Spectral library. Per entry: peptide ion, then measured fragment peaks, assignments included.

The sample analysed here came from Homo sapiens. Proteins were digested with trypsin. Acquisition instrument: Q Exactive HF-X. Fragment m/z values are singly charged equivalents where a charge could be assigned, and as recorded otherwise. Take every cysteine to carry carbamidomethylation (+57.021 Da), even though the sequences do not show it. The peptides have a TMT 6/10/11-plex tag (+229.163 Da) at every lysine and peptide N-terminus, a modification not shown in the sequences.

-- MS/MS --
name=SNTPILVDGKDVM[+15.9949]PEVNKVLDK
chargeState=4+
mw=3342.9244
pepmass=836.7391
'110.071','15'
'136.076','22'
'230.170','95' <tag ion>
'376.275','77' <y1>
'431.244','13' <b2>
'491.302','11' <y2>
'504.298','17' <a3>
'532.293','39' <b3>
'549.815','17'
'604.387','25' <y3>
'703.453','10' <y4>
'742.430','26' <b5>
'749.455','18'
'783.401','14'
'855.510','19' <b6>
'954.581','13' <b7>
'1069.609','67' <b8>
'1099.606','74'
'1174.754','19' <y6>
'1273.821','22' <y7>
'1289.757','10'
'1499.918','59' <y9>
'1532.848','19'
'1543.769','11'
'1598.913','75' <b11>
'1633.897','13'
'1669.988','80' <a12>
'1682.025','28' <y11-CH4SO>
'1697.984','28' <b12>
'1781.013','19' <b13-CH4SO>
'1845.014','11' <b13>
'1935.000','48'
'2053.205','17'
'2211.331','151' <y14-CH4SO>
'2275.325','49' <y14>
'2577.482','20' <b18-CH4SO>
'2676.548','11' <b19-CH4SO>
'2748.641','32' <y19-CH4SO>
'2904.662','64' <b21-CH4SO>
'3050.764','29'
'3104.789','64'
'3122.805','309'
'3168.784','21'
'3187.803','93'
'3235.900','23'
'3261.914','69'
'3279.933','999'
'3326.903','66'
'3343.933','323' <prec>
Probability correct: 99%

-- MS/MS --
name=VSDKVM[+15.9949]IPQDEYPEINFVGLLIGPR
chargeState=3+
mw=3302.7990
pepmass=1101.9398
'120.081','107' <F immonium>
'136.076','72' <Y immonium>
'159.092','70'
'175.119','94' <y1>
'183.149','85'
'199.108','71'
'226.118','96'
'227.102','147'
'230.170','476' <tag ion>
'248.180','64'
'301.243','107' <a1>
'329.193','112' <y3>
'329.239','105' <b1>
'341.146','139' <internal PQD>
'376.275','291'
'388.099','272'
'454.229','64' <internal IPQD>
'470.188','127' <internal PQDE>
'473.188','93'
'501.182','561'
'523.344','101'
'531.297','286' <b3>
'572.220','741'
'643.256','458'
'725.466','164' <y7>
'756.340','74'
'806.478','155'
'807.481','299'
'824.534','124' <y8>
'876.365','87'
'959.629','331' <a5>
'987.624','299' <b5>
'1020.419','379'
'1026.670','86'
'1034.639','102'
'1070.661','797' <b6-CH4SO>
'1085.649','289' <y10>
'1134.658','773' <b6>
'1135.446','269'
'1155.750','283'
'1183.745','663' <b7-CH4SO>
'1198.728','165' <y11>
'1219.749','209' <a7>
'1247.736','794' <b7>
'1250.471','227'
'1308.683','66'
'1347.767','403'
'1349.539','209'
'1424.824','999' <y13>
'1429.823','98'
'1447.837','332'
'1448.603','92'
'1518.876','814'
'1523.884','338' <b10-CH4SO>
'1587.880','253' <b10>
'1652.926','381' <b11-CH4SO>
'1665.944','197'
'1716.925','374' <b11>
'1815.989','124' <b12-CH4SO>
'1832.961','80'
'1852.997','93'
'1880.987','88'
'2057.061','265' <y18>
'3240.808','204'
Probability correct: 99%

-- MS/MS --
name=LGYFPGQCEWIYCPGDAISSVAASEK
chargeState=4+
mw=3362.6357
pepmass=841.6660
'101.071','135' <Q immonium>
'102.055','133' <E immonium>
'104.053','103'
'110.071','605'
'120.081','395' <F immonium>
'133.043','173' <C(cam) immonium>
'136.076','592' <Y immonium>
'159.092','684' <W immonium>
'175.119','388'
'176.160','91'
'181.097','127'
'230.170','956' <tag ion>
'244.093','129' <internal GDA>
'248.181','279'
'270.109','301' <internal PGD>
'272.171','143'
'283.140','186' <internal PGQ>
'290.080','105' <internal CE>
'312.152','90'
'341.146','368' <internal PGDA>
'343.254','101' <b1>
'376.276','702' <y1>
'426.234','80'
'454.229','97' <internal PGDAI>
'473.328','151'
'505.318','260' <y2>
'539.339','78'
'563.339','276' <b3>
'572.213','79' <internal PGQCE>
'592.351','449' <y3>
'605.824','114'
'606.327','126'
'663.388','348' <y4>
'682.414','111' <a4>
'706.330','121'
'710.408','999' <b4>
'723.412','86'
'734.424','486' <y5>
'787.443','81'
'791.450','80'
'800.425','172'
'838.839','78'
'864.484','111' <b6>
'871.500','76'
'899.496','221'
'920.526','101' <y7>
'966.987','115'
'992.540','257' <b7>
'1007.556','254' <y8>
'1028.536','202'
'1097.557','379'
'1115.569','257'
'1152.567','215' <b8>
'1281.615','341' <b9>
'1332.738','99'
'1467.693','247' <b10>
'1630.900','192'
'1673.978','121'
'1777.970','129'
'1845.928','88'
'1850.072','301'
'1905.059','78'
'2841.627','85'
'3363.921','125'
Probability correct: 99%

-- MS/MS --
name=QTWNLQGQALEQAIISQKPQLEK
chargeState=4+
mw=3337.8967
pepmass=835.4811
'101.071','49' <Q immonium>
'110.071','54'
'120.081','38'
'157.133','27'
'175.119','29'
'186.087','49' <internal QG>
'200.103','27' <internal QA>
'230.170','295' <tag ion>
'240.098','36'
'242.150','30' <internal LQ>
'248.180','45'
'257.124','40' <internal GQA>
'314.145','27' <internal QGQ>
'330.233','23' <a1>
'358.228','93' <b1>
'376.275','156' <y1>
'442.229','28' <internal QALE>
'457.297','42'
'459.276','51' <b2>
'473.328','24'
'489.359','59'
'505.317','37' <y2>
'573.356','33' <internal SQK>
'585.356','48'
'588.428','33'
'618.402','39' <y3>
'645.356','64' <b3>
'686.443','26' <internal ISQK>
'712.455','41'
'759.399','252' <b4>
'813.466','71'
'843.514','238' <y5>
'857.602','60'
'872.482','223' <b5>
'983.574','28'
'1000.541','141' <b6>
'1057.561','93' <b7>
'1074.590','23'
'1082.640','33'
'1181.709','26'
'1185.622','53' <b8>
'1200.772','80' <y6>
'1239.633','30' <b9-NH3>
'1256.657','282' <b9>
'1312.835','25'
'1328.830','55' <y7>
'1369.739','23' <b10>
'1415.863','230' <y8>
'1513.935','70'
'1528.946','256' <y9>
'1642.030','171' <y10>
'1653.036','42'
'1669.949','93' <prec^2+>
'1670.061','999'
'1697.878','34' <b13>
'1713.067','122' <y11>
'1808.982','22'
'1824.106','32' <y12-NH3>
'1841.127','84' <y12>
'1946.044','52'
'1952.151','32' <y13-H2O>
'1970.165','84' <y13>
'2083.250','45' <y14>
'2154.286','22' <y15>
Probability correct: 99%

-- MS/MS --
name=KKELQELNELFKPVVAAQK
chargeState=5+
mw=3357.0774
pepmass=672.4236
'101.071','26' <Q immonium>
'102.055','40' <E immonium>
'110.071','157'
'120.081','111' <F immonium>
'136.076','49'
'159.091','28'
'169.133','36' <internal PV-CO>
'175.119','42'
'197.128','49' <internal PV>
'230.170','306' <tag ion>
'248.180','84'
'301.207','22'
'330.269','20'
'376.275','201' <y1>
'386.259','30'
'414.291','33'
'504.333','147' <y2>
'527.374','20'
'575.371','107' <y3>
'591.334','25'
'618.419','21' <internal LFK>
'628.386','27'
'646.408','109' <y4>
'688.370','23'
'722.461','67' <b6^2+>
'745.478','46' <y5>
'803.456','20'
'941.598','94' <y7>
'972.642','101'
'1043.520','41'
'1058.688','29'
'1073.728','29' <b3>
'1158.734','36'
'1272.775','77'
'1298.859','61' <y8>
'1314.871','109' <b5>
'1415.918','92' <a6>
'1443.913','232' <b6>
'1529.004','35' <a7>
'1556.999','232' <b7>
'1671.042','300' <b8>
'1688.059','29' <y11>
'1772.087','81' <a9>
'1783.061','47' <b9-NH3>
'1800.084','450' <b9>
'1858.028','119'
'1862.037','22'
'1868.151','35'
'1913.169','86' <b10>
'1999.124','24'
'2016.156','999'
'2097.237','22'
'2359.323','21'
'2389.499','48' <a12>
'2400.468','56' <b12-NH3>
'2417.493','294' <b12>
'2458.388','37'
'2530.433','408'
'2585.625','21' <a14>
'2613.619','49' <b14>
'2670.540','35'
'2687.561','912'
'2712.683','36' <b15>
'2783.723','24' <b16>
Probability correct: 99%